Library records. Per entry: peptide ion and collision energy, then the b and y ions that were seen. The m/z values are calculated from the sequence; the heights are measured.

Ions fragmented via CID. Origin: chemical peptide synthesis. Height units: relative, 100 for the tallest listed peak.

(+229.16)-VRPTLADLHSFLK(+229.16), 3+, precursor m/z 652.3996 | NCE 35
376.2757	28	y1
430.7632	15	y5++
434.2843	2	b6++
485.3397	3	b2
487.3052	25	y6++
489.3598	34	y2
491.7978	100	b7++
544.8187	1	y7++
548.3398	17	b8++
580.3373	1	y8++
616.8693	66	b9++
636.4282	48	y3
660.3853	12	b10++
687.4031	1	y10++
723.4603	79	y4
733.9195	13	b11++
735.9295	3	y11++
790.4615	17	b12++
796.5242	1	b5
813.9801	2	y12++
860.5192	7	y5
867.5613	2	b6
973.6032	15	y6
982.5883	62	b7
1095.6724	23	b8

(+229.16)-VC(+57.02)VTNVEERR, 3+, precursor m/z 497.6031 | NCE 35
166.1137	88	y2++
175.1190	34	y1
230.6350	53	y3++
329.2386	16	b1
331.2201	11	y2
460.2627	17	y3
489.2693	48	b2
581.7853	41	y9++
588.3377	55	b3
589.3052	40	y4
658.8452	100	b9++
688.3737	10	y5
689.3854	27	b4
802.4166	6	y6
803.4283	47	b5
902.4967	11	b6
903.4643	6	y7
1031.5393	28	b7
1160.5819	50	b8
1162.5634	10	y9

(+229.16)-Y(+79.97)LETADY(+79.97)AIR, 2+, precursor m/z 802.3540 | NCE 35
288.2030	6	y2
359.2401	7	y3
445.1944	6	y7++
473.1999	23	b1
586.2839	18	b2
602.2698	100	y4
715.3265	33	b3
717.2968	19	y5
788.3339	15	y6
816.3742	7	b4
887.4113	11	b5
889.3815	32	y7
1002.4382	81	b6
1018.4241	6	y8
1131.5082	15	y9
1245.4679	7	b7
1316.5050	9	b8
1429.5891	16	b9

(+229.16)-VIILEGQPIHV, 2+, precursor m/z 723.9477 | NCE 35
255.1452	26	y2
329.2386	8	b1
368.2292	1	y3
442.3227	11	b2
465.2820	24	y4
555.4067	18	b3
650.3621	13	y6
665.4082	97	b10++
668.4908	25	b4
779.4046	3	y7
797.5334	37	b5
854.5549	11	b6
892.4887	5	y8
982.6135	100	b7
1005.5728	6	y9
1079.6663	5	b8
1118.6569	8	y10
1192.7502	65	b9

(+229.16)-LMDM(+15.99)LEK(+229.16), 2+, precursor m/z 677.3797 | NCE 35
343.2543	14	b1
376.2757	29	y1
589.3217	100	b3
765.4378	57	y4
978.4838	14	b6
1011.5052	14	y6

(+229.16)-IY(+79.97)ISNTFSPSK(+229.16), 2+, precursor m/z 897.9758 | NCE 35
343.2543	15	b1
376.2757	25	y1
463.3078	10	y2
560.3605	100	y3
586.2839	33	b2
647.3926	67	y4
699.3680	22	b3
786.4000	5	b4
794.4610	31	y5
900.4429	5	b5
1001.4906	5	b6
1009.5516	13	y7
1096.5836	36	y8
1148.5591	6	b7
1209.6677	17	y9
1235.5911	8	b8
1332.6438	3	b9
1419.6759	2	b10
1452.6974	13	y10

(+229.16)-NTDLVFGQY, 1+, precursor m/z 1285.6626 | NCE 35
445.2608	4	b2
560.2878	83	b3
673.3718	58	b4
726.3821	1	y6
772.4402	100	b5
919.5087	70	b6
976.5301	30	b7
1104.5887	73	b8

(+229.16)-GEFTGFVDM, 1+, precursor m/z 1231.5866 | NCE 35
416.2343	6	b2
563.3027	7	b3
664.3503	9	b4
721.3718	12	b5
868.4402	100	b6
967.5087	33	b7
1082.5356	100	b8

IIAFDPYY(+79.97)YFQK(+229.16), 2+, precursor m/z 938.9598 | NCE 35
298.2125	7	b3
376.2757	31	y1
445.2809	4	b4
504.3343	17	y2
560.3079	28	b5
610.7831	2	y6++
651.4027	20	y3
657.3607	2	b6
659.3096	98	y7++
716.8230	20	y8++
790.3572	43	y9++
814.4661	37	y4
820.4240	6	b7
825.8758	74	y10++
882.4178	19	y11++
1057.4957	13	y5
1063.4536	16	b8
1220.5591	7	y6
1226.5170	8	b9
1317.6118	100	y7
1373.5853	4	b10
1432.6388	33	y8
1501.6439	13	b11
1579.7072	3	y9
1650.7443	2	y10

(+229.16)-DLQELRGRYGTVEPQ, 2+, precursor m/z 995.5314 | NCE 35
345.1971	4	b1
458.2812	2	b2
586.3398	3	b3
599.3487	1	b8++
638.3439	4	y11++
702.8651	1	y12++
715.3824	8	b4
759.9149	5	b11++
793.3727	1	y7
809.4492	7	b12++
823.4365	100	y14++
828.4664	3	b5
873.9705	43	b13++
922.4968	12	b14++
949.4738	2	y8
984.5676	2	b6
1006.4952	5	y9
1197.6902	1	b8
1275.6804	5	y11